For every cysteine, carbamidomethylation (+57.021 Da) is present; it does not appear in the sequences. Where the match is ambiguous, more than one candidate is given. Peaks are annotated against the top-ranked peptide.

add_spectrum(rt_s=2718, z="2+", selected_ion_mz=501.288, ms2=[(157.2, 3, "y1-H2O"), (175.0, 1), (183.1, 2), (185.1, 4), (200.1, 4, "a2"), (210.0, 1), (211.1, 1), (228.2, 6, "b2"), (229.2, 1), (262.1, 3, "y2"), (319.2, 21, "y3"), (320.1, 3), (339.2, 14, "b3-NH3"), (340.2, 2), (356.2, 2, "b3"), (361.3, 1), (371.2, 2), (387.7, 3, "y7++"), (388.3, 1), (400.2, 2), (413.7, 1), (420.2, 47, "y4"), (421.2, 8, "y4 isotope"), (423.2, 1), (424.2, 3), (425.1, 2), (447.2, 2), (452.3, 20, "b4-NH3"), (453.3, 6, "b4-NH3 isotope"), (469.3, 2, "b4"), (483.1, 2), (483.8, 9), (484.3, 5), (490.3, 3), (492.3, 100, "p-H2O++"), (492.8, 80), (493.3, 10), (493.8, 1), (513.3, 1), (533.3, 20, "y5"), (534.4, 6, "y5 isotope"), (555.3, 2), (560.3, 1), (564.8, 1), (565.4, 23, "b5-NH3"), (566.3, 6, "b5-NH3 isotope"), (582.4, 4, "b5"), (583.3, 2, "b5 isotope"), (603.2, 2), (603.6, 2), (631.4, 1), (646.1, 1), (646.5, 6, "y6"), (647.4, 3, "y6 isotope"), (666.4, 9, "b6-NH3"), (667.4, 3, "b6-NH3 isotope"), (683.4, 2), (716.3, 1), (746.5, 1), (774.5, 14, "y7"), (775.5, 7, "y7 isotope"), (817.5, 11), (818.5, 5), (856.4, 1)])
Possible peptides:
  QVQLLTGSR - firm
Monoisotopic mass: 1000.5665 Da; Matched intensity: 66%; Protein: P-type Ca(2+) transporter (AB1Y20_021595, A0AB34JMQ3); Precursor neutral mass: 1000.561 Da; Residues the ladder does not order: Q1-V2, S8-R9

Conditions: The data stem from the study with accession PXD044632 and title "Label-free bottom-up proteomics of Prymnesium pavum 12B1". The origin of the sample is Prymnesium parvum. Conditions of this sample: strain: 12B1; material: lyophilized cell pellet; extract: tryptic peptides (urea/SDS lysate). Digestion was done with trypsin. Instrument: Orbitrap Fusion, CID. Fragment masses are of low resolution, good to about 0.5 m/z.